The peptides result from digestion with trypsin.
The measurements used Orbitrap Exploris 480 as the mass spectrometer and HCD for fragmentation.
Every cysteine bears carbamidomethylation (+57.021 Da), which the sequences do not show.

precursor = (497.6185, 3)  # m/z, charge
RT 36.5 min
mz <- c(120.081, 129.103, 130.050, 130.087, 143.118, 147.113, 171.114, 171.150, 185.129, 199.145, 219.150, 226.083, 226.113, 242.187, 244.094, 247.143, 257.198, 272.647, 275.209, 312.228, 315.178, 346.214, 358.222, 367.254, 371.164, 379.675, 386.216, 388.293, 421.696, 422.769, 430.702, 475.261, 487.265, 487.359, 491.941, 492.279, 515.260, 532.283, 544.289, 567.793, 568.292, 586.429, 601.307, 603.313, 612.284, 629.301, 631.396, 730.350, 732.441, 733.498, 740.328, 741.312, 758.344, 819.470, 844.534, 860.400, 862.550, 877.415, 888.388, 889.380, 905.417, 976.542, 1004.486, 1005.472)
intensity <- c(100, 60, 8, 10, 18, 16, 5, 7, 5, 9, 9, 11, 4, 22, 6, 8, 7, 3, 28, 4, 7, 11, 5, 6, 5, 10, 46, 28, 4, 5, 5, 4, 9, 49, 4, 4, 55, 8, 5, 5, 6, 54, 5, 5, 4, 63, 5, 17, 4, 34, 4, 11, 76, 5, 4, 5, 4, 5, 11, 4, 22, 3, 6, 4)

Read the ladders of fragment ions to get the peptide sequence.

The precursor at m/z 497.6185, charge 3+, has a neutral mass of 1489.834 Da.

y ladder as read from the C-terminus, with water plus a proton (19.018) as the base:
y1 147.113: +128.095 = K
y2 275.209: +128.096 = K
y3 388.293: +113.084 = L/I
y4 487.359: +99.066 = V
y5 586.429: +99.070 = V
y6 733.498: +147.069 = F
y7 862.550: +129.052 = E
Last y -> MH+ (whole peptide): 628.29 = an unread stretch

Here is the b series, read from the N-terminus and starting from a proton (1.007):
b ion 315.178: +314.171 = possibly K + W
b ion 386.216: +71.038 = A
b ion 515.260: +129.044 = E
b ion 629.301: +114.041 = N
b ion 758.344: +129.043 = E
b ion 905.417: +147.073 = F
b ion 1004.486: +99.069 = V

Reading, N- to C-terminus: (314.171 Da)AENEFVVLKK (unresolved stretches are given as masses). L = Leu or Ile.

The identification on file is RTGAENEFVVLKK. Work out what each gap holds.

RTG accounts for the 314.171 gap (calc. 314.170).
Peptide mass: 1489.825 Da (calculated).

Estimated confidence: secure, 99%
Annotation: y1+ (147.113) | y2+ (275.209) | y3+ (388.293) | y4+ (487.359) | y5+ (586.429) | y6+ (733.498) | y6++ (367.254) | y7+ (862.550) | b3+ (315.178) | b4+ (386.216) | b5+ (515.260) | b6+ (629.301) | b7+ (758.344) | b7++ (379.675) | b8+ (905.417) | b9+ (1004.486) | y1-H2O+ (129.103) | y1-NH3+ (130.087) | y2-H2O+ (257.198) | y7-H2O+ (844.534) | y7-H2O++ (422.769) | b7-H2O+ (740.328) | b7-NH3+ (741.312) | b7-NH3++ (371.164) | b8-NH3+ (888.388) | a4+ (358.222) | a5+ (487.265) | a6+ (601.307) | a7+ (730.350) | a8+ (877.415) | precursor-NH3+++ (491.941) | int VV-CO (171.150) | int VV (199.145) | int FV-CO (219.150) | int EN-H2O (226.083) | int LK (242.187) | int EN (244.094) | int FV (247.143) | int VVL (312.228) | int FVV (346.214) | immonium F (120.081) | precursor-NH3+++ isotope (492.279)